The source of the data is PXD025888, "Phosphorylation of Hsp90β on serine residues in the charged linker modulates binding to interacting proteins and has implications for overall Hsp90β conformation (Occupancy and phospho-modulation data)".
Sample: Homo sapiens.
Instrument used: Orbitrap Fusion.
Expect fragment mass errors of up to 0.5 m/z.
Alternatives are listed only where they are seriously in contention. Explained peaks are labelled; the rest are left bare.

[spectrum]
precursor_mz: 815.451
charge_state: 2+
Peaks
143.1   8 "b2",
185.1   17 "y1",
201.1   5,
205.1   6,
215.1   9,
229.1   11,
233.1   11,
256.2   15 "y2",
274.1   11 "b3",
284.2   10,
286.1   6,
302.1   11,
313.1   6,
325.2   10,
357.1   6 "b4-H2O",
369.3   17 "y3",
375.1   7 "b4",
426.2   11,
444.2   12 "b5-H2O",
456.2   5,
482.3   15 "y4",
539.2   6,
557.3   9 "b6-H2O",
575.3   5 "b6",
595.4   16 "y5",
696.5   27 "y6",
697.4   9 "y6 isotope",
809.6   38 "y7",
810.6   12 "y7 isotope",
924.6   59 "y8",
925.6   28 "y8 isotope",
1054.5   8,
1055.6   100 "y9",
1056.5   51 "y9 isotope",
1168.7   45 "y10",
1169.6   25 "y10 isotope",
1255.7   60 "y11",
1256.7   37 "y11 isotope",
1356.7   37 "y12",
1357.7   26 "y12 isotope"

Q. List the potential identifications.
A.
1) AAMTSLMDLTLLLAR[Label:13C(6)15N(4)], probability 0.99

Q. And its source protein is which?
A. Tubulin-specific chaperone D (TBCD, Q9BTW9), residues 874 to 888.